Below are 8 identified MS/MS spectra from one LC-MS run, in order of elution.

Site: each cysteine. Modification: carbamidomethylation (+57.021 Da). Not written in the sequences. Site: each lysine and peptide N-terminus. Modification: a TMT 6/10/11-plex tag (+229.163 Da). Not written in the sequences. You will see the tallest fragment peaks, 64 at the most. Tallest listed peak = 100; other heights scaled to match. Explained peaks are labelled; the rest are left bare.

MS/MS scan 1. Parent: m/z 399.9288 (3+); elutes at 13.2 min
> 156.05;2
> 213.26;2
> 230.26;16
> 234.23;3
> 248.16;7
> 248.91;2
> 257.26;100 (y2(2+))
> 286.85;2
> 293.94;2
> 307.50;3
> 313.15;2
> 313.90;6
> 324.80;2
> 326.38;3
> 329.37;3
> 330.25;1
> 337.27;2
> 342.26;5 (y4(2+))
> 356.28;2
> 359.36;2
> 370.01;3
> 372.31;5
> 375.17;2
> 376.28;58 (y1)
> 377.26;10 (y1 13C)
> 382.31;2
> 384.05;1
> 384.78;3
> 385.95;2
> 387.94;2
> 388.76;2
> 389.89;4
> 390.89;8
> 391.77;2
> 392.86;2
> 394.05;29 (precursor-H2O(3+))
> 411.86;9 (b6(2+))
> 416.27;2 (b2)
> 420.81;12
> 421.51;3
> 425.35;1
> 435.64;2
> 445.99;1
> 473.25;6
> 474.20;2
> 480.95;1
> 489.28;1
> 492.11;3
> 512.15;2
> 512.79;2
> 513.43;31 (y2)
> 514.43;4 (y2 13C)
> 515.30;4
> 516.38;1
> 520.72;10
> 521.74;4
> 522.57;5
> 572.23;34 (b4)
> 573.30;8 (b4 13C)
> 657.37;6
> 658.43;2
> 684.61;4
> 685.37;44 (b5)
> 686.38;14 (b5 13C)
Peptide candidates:
1. VSVGIHK | secure, 99%
Intensity explained: 67%

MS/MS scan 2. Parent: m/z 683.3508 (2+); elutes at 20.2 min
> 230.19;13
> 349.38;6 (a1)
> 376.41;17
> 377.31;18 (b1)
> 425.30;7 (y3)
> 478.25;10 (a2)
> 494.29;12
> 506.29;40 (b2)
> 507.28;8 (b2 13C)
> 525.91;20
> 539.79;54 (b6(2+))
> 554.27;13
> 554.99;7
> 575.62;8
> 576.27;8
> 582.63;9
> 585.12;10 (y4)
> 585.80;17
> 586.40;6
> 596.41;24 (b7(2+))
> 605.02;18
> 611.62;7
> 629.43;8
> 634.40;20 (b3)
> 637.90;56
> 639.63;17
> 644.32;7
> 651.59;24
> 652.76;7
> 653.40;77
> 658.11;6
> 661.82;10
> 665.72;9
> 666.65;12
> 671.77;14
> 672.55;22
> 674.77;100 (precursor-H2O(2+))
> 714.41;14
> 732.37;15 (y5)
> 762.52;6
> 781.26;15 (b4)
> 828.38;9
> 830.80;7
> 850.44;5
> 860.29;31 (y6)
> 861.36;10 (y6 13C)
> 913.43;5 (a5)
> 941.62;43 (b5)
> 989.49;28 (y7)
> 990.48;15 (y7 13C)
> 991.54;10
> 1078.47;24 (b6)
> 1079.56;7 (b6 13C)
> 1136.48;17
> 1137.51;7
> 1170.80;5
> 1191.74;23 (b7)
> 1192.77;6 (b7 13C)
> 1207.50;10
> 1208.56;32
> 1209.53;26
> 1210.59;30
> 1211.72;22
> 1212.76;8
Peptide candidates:
1. FEQFCHLR | secure, 99%
Intensity explained: 45%

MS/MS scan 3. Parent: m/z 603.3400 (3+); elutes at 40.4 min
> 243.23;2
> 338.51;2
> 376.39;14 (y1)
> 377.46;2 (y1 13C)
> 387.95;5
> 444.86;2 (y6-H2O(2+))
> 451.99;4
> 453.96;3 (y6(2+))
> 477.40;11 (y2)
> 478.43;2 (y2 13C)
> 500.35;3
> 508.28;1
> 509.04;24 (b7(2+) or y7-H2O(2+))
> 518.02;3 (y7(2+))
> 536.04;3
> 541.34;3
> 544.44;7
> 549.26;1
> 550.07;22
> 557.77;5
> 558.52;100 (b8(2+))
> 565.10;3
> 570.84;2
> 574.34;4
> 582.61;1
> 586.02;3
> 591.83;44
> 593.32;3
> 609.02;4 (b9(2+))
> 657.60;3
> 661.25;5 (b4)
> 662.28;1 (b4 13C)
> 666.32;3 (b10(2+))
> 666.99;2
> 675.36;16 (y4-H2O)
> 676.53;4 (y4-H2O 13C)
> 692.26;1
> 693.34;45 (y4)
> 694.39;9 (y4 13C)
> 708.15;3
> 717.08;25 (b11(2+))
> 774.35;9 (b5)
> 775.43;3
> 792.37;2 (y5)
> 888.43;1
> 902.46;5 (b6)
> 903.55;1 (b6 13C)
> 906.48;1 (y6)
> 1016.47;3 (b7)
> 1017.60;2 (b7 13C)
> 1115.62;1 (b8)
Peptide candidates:
1. WSSAIQNVTDTK | probable, 90%
Intensity explained: 69%

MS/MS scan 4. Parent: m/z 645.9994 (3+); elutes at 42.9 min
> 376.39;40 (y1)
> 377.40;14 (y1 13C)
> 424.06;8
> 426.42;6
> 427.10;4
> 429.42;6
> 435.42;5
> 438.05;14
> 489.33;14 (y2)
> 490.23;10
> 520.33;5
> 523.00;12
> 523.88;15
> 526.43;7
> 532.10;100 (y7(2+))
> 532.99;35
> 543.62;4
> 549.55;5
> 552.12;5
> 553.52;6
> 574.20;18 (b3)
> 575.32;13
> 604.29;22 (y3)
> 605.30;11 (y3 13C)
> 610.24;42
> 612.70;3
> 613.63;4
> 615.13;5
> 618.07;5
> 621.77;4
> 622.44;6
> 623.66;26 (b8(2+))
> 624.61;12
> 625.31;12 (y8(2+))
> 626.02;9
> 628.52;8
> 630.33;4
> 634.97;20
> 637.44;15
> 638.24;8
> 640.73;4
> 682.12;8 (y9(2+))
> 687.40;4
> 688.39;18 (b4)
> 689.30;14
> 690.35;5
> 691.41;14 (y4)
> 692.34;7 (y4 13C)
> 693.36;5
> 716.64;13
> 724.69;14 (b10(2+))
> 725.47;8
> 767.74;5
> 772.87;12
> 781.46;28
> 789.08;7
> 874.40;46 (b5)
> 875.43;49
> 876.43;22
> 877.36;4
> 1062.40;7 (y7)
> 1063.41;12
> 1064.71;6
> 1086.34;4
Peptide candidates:
1. CLANWPNCSDLK | secure, 99%
Intensity explained: 43%

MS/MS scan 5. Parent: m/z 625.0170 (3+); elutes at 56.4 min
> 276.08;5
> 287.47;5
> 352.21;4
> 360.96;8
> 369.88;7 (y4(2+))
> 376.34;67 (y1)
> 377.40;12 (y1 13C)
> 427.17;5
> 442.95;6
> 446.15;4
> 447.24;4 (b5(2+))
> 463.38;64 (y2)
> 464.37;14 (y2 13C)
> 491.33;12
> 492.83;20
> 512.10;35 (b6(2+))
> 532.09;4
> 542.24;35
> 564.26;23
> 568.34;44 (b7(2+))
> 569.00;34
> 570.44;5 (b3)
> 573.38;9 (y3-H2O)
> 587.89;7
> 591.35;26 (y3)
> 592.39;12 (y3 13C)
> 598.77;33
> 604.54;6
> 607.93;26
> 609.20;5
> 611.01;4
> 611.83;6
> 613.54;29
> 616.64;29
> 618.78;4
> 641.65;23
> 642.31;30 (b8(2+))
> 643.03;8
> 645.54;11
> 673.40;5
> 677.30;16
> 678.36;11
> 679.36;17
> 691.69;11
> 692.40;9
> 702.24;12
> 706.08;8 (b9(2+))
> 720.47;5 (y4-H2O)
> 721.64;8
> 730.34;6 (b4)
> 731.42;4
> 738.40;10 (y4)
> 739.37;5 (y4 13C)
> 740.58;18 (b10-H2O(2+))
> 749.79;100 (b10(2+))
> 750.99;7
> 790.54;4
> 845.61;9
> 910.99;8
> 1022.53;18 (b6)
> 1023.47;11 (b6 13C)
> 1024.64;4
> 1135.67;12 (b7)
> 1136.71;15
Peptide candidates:
1. QVLCYELFQSK | secure, 99%
Intensity explained: 51%

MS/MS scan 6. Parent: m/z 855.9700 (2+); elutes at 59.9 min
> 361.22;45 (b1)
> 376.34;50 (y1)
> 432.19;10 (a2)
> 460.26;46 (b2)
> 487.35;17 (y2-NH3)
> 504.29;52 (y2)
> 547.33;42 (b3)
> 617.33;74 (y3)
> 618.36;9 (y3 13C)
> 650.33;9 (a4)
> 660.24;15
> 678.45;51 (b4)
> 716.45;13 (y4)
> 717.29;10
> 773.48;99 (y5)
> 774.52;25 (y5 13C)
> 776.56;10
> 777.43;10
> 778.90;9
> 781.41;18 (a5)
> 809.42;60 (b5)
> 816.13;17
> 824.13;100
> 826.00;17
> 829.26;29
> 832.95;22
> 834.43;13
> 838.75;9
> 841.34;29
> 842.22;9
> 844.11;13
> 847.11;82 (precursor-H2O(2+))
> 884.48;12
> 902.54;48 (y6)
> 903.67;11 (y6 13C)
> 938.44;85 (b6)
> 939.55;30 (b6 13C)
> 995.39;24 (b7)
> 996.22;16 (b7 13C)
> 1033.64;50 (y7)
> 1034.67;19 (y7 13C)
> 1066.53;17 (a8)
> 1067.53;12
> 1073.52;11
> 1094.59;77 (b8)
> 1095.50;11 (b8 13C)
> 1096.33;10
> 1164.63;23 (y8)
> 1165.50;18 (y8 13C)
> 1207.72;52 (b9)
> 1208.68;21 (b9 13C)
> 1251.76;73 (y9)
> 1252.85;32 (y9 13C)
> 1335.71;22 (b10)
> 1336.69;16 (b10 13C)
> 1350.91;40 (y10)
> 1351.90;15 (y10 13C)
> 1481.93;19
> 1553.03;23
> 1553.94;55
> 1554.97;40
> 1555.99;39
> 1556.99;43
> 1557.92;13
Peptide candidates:
1. MVSMMEGVIQK | secure, 99%
Intensity explained: 70%

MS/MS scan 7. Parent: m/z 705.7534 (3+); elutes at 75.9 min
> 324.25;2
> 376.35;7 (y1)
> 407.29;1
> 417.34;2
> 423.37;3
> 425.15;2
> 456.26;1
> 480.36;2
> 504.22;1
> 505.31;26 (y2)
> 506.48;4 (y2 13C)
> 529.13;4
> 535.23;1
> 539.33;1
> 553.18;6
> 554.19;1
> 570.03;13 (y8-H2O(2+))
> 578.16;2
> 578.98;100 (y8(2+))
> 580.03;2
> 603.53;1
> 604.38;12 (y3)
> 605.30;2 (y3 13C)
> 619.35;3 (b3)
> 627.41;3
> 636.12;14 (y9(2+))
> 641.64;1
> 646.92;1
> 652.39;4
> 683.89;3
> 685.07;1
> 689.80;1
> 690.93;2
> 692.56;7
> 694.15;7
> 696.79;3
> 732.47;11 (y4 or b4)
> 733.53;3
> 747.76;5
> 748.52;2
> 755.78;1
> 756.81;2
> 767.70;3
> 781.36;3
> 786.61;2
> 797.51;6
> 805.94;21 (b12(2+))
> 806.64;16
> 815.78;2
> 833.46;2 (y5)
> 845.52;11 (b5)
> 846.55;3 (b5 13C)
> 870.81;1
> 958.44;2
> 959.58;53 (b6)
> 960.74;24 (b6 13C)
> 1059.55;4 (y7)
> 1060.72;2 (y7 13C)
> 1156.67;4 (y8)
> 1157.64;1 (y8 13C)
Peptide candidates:
1. LLYILNPPETQVEK | secure, 99%
Intensity explained: 74%

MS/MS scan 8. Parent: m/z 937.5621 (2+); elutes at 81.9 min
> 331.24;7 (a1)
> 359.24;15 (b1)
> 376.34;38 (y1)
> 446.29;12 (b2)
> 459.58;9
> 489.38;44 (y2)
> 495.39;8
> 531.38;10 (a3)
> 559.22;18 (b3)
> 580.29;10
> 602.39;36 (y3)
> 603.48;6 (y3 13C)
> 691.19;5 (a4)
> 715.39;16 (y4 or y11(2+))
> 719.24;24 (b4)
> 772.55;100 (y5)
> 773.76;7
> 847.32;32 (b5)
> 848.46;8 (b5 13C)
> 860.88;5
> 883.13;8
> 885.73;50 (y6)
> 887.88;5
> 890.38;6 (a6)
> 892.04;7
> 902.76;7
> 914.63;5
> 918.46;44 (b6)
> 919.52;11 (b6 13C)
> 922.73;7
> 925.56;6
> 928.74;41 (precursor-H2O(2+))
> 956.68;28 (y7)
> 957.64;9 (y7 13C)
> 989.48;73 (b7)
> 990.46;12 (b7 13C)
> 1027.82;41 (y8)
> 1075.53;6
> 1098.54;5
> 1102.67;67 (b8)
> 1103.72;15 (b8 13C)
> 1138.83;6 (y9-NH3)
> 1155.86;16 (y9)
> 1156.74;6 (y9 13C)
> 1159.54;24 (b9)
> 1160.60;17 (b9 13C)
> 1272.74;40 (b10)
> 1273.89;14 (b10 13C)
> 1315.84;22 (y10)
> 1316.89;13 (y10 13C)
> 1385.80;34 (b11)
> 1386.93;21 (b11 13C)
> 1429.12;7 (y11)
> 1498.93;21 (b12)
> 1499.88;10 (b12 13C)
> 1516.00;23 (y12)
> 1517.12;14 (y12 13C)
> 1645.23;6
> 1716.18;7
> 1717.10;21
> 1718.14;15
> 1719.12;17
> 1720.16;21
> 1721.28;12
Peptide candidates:
1. ESLCQAALGLILK | secure, 99%
Intensity explained: 84%

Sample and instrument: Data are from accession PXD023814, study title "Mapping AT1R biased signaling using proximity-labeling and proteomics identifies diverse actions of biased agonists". Organism: Homo sapiens. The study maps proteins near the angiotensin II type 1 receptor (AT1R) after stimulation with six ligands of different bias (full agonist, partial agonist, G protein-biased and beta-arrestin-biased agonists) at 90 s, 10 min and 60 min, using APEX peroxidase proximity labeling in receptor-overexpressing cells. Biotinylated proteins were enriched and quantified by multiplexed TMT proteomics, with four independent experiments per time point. Experimental condition: material: cells (streptavidin-enriched proximity-labeled proteins); genotype: doxycycline-inducible AT1R-APEX overexpression; extract: biotin-streptavidin enrichment; method: TMT multiplexed labeling, Orbitrap. Proteins were subjected to digestion with trypsin. Fragmentation was carried out by CID. Low-resolution MS/MS; allow 0.5 m/z on fragment masses.